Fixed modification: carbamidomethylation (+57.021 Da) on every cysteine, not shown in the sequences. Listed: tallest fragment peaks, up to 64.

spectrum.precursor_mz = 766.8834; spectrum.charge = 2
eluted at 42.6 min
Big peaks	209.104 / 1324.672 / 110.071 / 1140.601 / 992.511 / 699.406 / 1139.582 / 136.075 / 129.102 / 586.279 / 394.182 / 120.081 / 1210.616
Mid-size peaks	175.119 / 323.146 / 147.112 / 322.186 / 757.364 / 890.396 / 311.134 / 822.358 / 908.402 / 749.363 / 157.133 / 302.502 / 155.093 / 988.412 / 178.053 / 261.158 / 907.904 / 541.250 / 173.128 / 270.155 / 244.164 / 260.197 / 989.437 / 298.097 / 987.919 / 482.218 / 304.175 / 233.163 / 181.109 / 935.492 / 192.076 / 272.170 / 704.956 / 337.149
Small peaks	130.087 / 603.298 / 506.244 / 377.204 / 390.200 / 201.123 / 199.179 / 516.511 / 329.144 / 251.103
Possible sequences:
1. AHNAFGGEGVYAIAR (90%)
Modifications: none
Elemental formula: C68H101N21O20
Calculated mass: 1531.7532 Da
Precursor error: -0.6 ppm
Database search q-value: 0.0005
Protein match: Proprotein convertase subtilisin/kexin type 9 (PCSK9, Q8NBP7)
Observed mass: 1531.752 Da
Stretches of unproven order: A1-H2, G7-A14
Matched peaks: {"imm H": 110.071, "imm F": 120.081, "imm Y": 136.075, "y1": 175.119, "a2": 181.109, "b2": 209.104, "b3": 323.146, "b4": 394.182, "b5": 541.250, "y9": 935.492, "y10": 992.511, "y11": 1139.582, "y12": 1210.616, "y13": 1324.672}

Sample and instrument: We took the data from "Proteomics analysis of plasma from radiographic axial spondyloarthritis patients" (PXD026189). This one is from Homo sapiens. Plasma depleted of six abundant proteins (Hu6 affinity cartridge), short SDS-PAGE migration, single band excised, trypsin digestion, label-free LC-MS/MS on Q Exactive HF. Conditions of this sample: material: depleted plasma; time: baseline; treatment: none (pre-treatment); clinical group: axial spondyloarthritis, responder. Cleaved with trypsin. Spectrometer: Q Exactive HF.